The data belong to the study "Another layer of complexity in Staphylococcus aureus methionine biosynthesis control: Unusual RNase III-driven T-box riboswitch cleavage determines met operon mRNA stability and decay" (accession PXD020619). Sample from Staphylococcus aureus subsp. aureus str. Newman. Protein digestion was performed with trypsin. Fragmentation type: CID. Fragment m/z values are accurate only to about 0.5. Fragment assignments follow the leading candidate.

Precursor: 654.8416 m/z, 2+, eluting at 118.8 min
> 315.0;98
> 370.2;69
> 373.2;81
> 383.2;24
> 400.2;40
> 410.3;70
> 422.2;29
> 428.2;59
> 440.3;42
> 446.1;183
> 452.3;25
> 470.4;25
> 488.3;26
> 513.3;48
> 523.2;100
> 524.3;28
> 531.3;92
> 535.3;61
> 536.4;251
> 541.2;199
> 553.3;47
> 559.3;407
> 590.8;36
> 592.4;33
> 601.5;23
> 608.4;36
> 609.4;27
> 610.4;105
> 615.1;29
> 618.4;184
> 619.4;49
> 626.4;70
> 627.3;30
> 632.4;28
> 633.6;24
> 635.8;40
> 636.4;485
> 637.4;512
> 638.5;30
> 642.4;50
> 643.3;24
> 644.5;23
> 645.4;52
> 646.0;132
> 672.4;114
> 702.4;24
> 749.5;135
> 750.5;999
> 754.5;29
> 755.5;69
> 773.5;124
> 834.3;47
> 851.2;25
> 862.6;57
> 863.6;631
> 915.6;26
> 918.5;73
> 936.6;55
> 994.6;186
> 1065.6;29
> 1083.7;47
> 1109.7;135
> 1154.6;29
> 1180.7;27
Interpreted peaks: {"y3": 373.2, "y4": 536.4, "y5": 637.4, "y6": 750.5, "y7": 863.6, "y8": 994.6, "y9": 1109.7, "y10": 1180.7, "b4": 315.0, "b5": 446.1, "b6": 559.3, "b7": 672.4, "b8": 773.5, "b9": 936.6, "b11": 1154.6, "y11-H2O²⁺": 610.4, "b5-H2O": 428.2, "b6-H2O": 541.2, "b8-H2O": 755.5, "b9-H2O": 918.5, "b10-H2O": 1065.6, "a6": 531.3, "precursor-H2O²⁺": 646.0, "y5 iso1": 638.5}
Proposed sequence: AGADMIITYFAK[Label:13C(6)15N(2)]
Estimated confidence: 99%
Monoisotopic mass: 1307.6675 Da | Precursor error: +0.9 ppm | Share of listed intensity explained: 67% | Backbone bonds with an ion: 9 of 11 | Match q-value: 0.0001 | Species: Staphylococcus aureus | Neutral mass: 1307.669 Da